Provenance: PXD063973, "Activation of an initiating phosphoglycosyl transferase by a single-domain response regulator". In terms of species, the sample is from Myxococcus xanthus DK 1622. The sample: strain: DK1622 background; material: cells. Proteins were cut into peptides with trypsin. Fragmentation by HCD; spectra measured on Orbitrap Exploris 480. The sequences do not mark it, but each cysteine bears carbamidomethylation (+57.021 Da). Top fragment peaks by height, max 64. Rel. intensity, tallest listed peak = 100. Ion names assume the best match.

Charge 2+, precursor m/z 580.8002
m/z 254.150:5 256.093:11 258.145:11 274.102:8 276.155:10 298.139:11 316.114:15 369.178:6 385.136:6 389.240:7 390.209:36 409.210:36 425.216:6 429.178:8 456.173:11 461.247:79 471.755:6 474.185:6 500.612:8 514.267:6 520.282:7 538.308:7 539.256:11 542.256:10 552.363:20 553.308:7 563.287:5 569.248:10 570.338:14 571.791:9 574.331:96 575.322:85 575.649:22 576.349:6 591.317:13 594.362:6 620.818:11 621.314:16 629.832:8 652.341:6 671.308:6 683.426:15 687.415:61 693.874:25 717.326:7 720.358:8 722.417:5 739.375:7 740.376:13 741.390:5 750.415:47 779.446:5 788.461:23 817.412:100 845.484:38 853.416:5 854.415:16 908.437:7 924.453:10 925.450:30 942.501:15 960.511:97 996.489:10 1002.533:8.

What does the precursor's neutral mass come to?
Neutral mass = 2 × (m/z − 1.00728) = 1159.586 Da.

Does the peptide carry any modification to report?
Modifications to report: none.

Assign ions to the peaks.
| m/z | ion |
|---|---|
| 390.209 | y3 |
| 461.247 | y4 |
| 574.331 | y5 |
| 687.415 | y6 |
| 788.461 | y7 |
| 845.484 | y8 |
| 960.511 | y9 |
| 316.114 | b3 |
| 474.185 | b5 |
| 942.501 | y9-H2O |
| 471.755 | y9-H2O++ |
| 456.173 | b5-H2O |
| 571.791 | prec-H2O++ |
| 256.093 | internal DGT-H2O |
| 274.102 | internal DGT |

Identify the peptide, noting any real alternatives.
  AEDGTLLASQR | 99%

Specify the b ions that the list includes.
b3 and b5.

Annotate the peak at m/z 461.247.
Peak at m/z 461.247, assigned y4: the last 4 residues (ASQR), charge 1+.

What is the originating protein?
histidine kinase (MXAN_0612, Q1DEP3), residues 216 to 226.